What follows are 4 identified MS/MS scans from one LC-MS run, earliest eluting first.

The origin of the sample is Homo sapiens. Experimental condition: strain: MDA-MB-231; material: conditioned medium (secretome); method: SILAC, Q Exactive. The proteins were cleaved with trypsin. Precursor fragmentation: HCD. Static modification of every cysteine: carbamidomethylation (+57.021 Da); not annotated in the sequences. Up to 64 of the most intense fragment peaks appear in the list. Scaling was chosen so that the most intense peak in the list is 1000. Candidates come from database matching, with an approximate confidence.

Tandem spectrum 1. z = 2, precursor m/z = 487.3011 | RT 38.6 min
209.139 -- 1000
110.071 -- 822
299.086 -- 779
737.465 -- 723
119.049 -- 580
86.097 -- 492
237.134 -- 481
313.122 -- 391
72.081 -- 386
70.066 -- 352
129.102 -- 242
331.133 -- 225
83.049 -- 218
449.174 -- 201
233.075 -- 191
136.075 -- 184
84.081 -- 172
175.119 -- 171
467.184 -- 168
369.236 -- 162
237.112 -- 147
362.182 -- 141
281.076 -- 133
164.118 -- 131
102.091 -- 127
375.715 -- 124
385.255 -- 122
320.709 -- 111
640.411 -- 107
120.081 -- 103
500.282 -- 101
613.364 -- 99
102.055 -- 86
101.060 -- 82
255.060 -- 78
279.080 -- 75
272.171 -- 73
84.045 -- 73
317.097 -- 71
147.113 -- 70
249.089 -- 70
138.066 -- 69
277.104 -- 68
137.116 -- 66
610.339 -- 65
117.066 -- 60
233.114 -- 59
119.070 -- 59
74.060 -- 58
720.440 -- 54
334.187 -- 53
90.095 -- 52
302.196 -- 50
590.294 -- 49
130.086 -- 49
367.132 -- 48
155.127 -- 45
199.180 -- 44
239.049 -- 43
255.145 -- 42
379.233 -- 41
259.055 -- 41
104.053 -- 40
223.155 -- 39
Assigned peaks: y1 175.119; y6 640.411; y6^2 320.709; y7 737.465; y7^2 369.236; b2 237.134; b3 334.187; y7-NH3 720.440; a2 209.139; PPLA internal 379.233; P immonium 70.066; V immonium 72.081; L/I immonium 86.097; H immonium 110.071
Proposed sequence: HVPPLALAR, probability 0.85
Intensity explained: 44%
Species: Homo sapiens
Residues whose order the peaks leave open: H1-V2, P4-A8

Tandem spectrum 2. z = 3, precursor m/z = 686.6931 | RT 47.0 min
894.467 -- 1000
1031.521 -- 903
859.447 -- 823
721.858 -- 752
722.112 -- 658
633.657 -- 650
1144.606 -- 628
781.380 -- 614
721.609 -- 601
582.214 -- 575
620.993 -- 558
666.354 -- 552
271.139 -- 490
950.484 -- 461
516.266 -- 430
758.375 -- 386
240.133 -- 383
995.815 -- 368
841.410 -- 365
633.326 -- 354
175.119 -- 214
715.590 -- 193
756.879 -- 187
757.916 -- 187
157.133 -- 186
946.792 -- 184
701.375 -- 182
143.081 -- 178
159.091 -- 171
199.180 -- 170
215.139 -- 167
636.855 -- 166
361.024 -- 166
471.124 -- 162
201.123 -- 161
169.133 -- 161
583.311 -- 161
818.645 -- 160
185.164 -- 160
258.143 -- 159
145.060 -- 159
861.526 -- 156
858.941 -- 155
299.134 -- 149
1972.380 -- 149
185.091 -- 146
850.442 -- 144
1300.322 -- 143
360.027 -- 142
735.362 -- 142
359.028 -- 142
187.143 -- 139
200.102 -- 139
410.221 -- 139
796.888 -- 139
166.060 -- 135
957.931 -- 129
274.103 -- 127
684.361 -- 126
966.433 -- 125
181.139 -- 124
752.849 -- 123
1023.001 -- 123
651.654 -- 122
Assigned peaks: y1 175.119; y5 666.354; y6 781.380; y7 894.467; y8 1031.521; y8^2 516.266; y9 1144.606; y10^2 636.855; y11^2 701.375; y12^2 757.916; y14^2 858.941; b2 143.081; b3 271.139; ASD internal 274.103
Proposed sequence: AAQASDLEKIHLDEKSFR, probability 0.99
Intensity explained: 32%
Species: Homo sapiens
Residues whose order the peaks leave open: S5-D6, E14-F17

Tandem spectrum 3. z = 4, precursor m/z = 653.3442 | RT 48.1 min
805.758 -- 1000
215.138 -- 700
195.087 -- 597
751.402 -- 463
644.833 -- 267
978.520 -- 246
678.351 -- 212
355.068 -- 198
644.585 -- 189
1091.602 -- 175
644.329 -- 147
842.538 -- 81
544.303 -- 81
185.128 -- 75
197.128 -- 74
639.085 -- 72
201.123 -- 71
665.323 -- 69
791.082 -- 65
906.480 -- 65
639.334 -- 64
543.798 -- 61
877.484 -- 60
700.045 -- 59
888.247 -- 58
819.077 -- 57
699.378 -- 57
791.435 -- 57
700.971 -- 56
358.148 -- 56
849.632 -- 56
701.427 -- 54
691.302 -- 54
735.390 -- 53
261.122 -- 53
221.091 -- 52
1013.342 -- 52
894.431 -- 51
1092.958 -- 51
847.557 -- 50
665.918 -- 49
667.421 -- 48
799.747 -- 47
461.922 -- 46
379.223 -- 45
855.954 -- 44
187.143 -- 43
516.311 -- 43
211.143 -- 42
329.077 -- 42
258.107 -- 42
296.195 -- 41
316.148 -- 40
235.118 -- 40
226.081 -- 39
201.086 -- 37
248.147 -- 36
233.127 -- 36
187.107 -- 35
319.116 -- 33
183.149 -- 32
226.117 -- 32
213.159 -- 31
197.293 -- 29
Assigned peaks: y6 701.427; y9^2 543.798; y12^2 678.351; y14^2 791.435; y15^2 855.954; y16^2 906.480; y18^3 699.378; y20^3 751.402; y21^3 805.758; b2 195.087; b3 358.148; y9^2 13C 544.303
Proposed sequence: GHYGVQRTELLPGDRDNLAIQTR at M+1, probability 0.90
Intensity explained: 40%
Species: Homo sapiens
Residues whose order the peaks leave open: G1-H2, G4-V5, Q6-R7, P12-D14, R15-N17, L18-R23

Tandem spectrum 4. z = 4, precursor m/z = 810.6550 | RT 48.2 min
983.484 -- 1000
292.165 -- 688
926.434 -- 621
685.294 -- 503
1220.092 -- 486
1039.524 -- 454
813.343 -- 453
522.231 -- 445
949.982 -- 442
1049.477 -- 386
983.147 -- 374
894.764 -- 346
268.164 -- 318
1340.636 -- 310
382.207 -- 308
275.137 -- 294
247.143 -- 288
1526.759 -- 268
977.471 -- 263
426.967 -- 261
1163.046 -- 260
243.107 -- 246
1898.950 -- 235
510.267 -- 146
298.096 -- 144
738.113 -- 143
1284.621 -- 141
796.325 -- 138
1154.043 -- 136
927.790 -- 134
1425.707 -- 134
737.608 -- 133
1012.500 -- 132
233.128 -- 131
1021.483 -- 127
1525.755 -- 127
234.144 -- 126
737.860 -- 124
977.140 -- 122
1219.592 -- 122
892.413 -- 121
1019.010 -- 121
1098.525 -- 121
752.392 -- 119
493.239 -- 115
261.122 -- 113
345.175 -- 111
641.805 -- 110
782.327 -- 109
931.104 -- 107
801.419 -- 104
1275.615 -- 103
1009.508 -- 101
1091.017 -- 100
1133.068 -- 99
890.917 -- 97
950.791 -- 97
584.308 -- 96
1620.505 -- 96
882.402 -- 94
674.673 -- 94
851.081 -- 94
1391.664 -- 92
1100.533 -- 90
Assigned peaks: y2 234.144; y4 522.231; y5 685.294; y6 813.343; y7 926.434; y8 1039.524; y9^2 584.308; y12 1525.755; y15 1898.950; y15^2 949.982; y17^2 1098.525; y18^2 1163.046; y19^2 1219.592; y23^2 1425.707; y23^3 950.791; y24^3 983.147; y24^4 737.608; b2 292.165; b7 801.419; b11 1340.636; b18^2 1100.533; y3-NH3 345.175; y6-NH3 796.325; y16-H2O^2 1009.508; y18-H2O^2 1154.043; b2-NH3 275.137; PY-CO internal 233.128; NQ internal 243.107; PY internal 261.122; PAV internal 268.164; CH internal 298.096; PAVN internal 382.207; PAVNQ internal 510.267; y24^4 13C 737.860; y24^4 13C2 738.113; y24^3 13C 983.484; y19^2 13C 1220.092; y12 13C 1526.759
Proposed sequence: YKPAVNQIECHPYLTQEKLIQYCQSK at M+1, probability 0.90
Intensity explained: 72%
Species: Homo sapiens
Residues whose order the peaks leave open: Y1-K2, A4-Q7, C10-H11, P12-L14, T15-E17, C23-Q24, S25-K26